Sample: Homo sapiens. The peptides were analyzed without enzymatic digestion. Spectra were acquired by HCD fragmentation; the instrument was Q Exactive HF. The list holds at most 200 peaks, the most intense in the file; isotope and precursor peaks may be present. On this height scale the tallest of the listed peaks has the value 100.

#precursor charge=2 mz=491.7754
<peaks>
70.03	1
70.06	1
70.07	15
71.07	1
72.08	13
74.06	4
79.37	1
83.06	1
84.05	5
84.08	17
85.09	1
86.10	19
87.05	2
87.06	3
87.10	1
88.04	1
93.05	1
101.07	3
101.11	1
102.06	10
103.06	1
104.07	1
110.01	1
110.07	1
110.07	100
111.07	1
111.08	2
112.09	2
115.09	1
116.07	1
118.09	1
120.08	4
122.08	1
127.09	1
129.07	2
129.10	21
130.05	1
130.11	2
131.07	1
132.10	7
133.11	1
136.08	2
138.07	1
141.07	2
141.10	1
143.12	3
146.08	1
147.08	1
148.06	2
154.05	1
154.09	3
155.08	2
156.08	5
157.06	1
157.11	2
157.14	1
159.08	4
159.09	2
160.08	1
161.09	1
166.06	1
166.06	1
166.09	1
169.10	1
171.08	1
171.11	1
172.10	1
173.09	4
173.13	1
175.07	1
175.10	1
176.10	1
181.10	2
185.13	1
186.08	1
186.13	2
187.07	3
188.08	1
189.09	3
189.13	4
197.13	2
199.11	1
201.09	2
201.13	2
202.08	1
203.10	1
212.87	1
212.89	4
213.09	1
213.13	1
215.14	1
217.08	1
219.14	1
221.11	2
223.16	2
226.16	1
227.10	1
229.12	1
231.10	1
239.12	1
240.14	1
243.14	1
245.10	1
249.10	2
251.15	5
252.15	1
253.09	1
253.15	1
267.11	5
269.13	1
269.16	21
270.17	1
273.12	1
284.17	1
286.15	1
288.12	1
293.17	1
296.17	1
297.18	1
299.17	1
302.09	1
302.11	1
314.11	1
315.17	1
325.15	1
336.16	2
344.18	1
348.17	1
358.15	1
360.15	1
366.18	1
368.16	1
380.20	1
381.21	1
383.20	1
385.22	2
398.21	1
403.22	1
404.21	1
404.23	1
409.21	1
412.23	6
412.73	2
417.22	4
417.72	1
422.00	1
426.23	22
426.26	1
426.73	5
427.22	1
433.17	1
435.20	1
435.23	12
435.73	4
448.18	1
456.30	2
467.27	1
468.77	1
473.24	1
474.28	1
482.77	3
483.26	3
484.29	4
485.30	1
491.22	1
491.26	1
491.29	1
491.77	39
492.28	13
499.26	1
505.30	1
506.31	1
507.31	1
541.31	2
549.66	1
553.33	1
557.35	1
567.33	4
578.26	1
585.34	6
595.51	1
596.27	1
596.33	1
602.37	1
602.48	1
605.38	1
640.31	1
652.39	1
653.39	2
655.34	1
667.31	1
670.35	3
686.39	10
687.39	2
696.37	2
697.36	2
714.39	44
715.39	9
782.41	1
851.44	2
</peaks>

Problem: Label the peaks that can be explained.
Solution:
mz,ion
72.08,immonium V
74.06,immonium T
84.05,immonium E-H2O
86.10,immonium L/I
87.10,immonium L/I 13C
102.06,immonium E
103.06,immonium E 13C
110.07,immonium H
111.08,immonium H 13C
112.09,immonium R-NH3
132.10,y1
133.11,y1 13C
173.13,int VT-CO
201.13,int VT
203.10,int TE-CO
213.09,int TE-H2O
229.12,int EV
231.10,int TE
239.12,int EH-CO
249.10,int EH-H2O
251.15,y2-H2O
267.11,int EH
269.13,b2-NH3
269.16,y2
270.17,y2 13C
284.17,b5-H2O²⁺
286.15,b2
293.17,b5²⁺
368.16,int TEH
380.20,y3-H2O
385.22,b3
398.21,y3
417.22,b7-H2O²⁺
417.72,b7-H2O²⁺ 13C
426.23,b7²⁺
426.73,b7²⁺ 13C
427.22,b7²⁺ 13C2
456.30,a4
467.27,b4-NH3
482.77,prec-H2O²⁺
483.26,prec-NH3²⁺
484.29,b4
485.30,b4 13C
491.77,prec²⁺
492.28,prec²⁺ 13C
499.26,y4
557.35,a5
567.33,b5-H2O
585.34,b5
686.39,a6
687.39,a6 13C
696.37,b6-H2O
697.36,b6-NH3
714.39,b6
715.39,b6 13C
851.44,b7

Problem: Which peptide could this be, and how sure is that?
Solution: {"REVVTEHL": "99%"}

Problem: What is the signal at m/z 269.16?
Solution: The peak at m/z 269.16 is the ion y2, which here means the last 2 residues (HL), charge 1+.

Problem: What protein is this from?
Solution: Cullin-3 (CUL3, Q13618), residues 78 to 85.